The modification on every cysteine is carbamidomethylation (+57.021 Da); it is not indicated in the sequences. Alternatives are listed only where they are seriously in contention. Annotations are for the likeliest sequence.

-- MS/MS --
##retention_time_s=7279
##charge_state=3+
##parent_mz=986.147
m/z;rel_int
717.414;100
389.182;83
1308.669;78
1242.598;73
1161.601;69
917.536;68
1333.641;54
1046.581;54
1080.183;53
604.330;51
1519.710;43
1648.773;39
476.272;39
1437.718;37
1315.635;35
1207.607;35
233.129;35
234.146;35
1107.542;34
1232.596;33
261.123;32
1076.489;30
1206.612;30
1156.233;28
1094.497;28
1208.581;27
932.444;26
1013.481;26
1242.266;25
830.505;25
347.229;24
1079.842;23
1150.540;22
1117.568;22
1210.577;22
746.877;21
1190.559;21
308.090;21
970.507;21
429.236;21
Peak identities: 234.15 (y2 +SK) | 347.23 (y3 +L) | 476.27 (y4 +E) | 604.33 (y5 +Q) | 717.41 (y6 +L) | 830.51 (y7 +I) | 917.54 (y8 +S) | 1046.58 (y9 +E) | 1161.60 (y10 +D) | 1308.67 (y11 +F) | 1437.72 (y12 +E) | 429.24 (b4) | 970.51 (b9) | 1117.57 (b10 +F) | 1232.60 (b11 +D) | 1333.64 (b12 +T) | 1519.71 (b13 +W) | 1648.77 (b14 +E) | 1315.64 (b12-18)
Candidate: LSLDLYGHAFDTWEFDESILQELSK
Posterior probability: 99%
Close rivals: none close
Molecular formula: C136H198N30O44; Explained intensity: 55%; Bond coverage: 16 of 24; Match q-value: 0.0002; Observed mass: 2955.419 Da; Order not fixed by the main ion series: L1-D4, L5-A9, S24-K25

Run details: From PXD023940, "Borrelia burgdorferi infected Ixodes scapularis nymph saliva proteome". The sample: organism: Ixodes scapularis; material: saliva. Protein cleavage by trypsin. Measurements were performed with Q Exactive as the instrument.